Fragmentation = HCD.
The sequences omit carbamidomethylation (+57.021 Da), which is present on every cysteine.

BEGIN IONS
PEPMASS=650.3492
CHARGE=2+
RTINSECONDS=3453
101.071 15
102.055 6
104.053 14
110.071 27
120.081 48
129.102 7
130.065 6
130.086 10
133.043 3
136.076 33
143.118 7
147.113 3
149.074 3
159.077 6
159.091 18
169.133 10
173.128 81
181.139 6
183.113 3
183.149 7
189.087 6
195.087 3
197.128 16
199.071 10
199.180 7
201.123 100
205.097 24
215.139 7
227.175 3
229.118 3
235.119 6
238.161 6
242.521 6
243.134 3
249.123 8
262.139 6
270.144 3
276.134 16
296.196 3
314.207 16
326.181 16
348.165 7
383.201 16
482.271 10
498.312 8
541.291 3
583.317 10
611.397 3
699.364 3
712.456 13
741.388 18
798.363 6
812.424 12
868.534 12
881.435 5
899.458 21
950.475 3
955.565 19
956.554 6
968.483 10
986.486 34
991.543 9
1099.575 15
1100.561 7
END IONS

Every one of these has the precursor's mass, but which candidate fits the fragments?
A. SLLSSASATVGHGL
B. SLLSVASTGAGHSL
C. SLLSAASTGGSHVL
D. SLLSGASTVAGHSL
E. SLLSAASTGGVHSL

Choose A, SLLSSASATVGHGL. Ion matches (b and y): 11 for A, 6 for B, 5 for C, 7 for D and 6 for E.

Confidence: very high, 99%
Identified fragments: imm. H at 110.071, internal-SA at 159.077, a2 at 173.128, b2-H2O at 183.113, internal-GH at 195.087, internal-LL-CO at 199.180, b2 at 201.123, internal-LL at 227.175, b3-H2O at 296.196, b3 at 314.207, y3 at 326.181, y4 at 383.201, y5 at 482.271, b6-H2O at 541.291, y6 at 583.317, b8-H2O at 699.364, y8 at 741.388, y9 at 812.424, y10-H2O at 881.435, y10 at 899.458, y11-H2O at 968.483, y11 at 986.486, y12 at 1099.575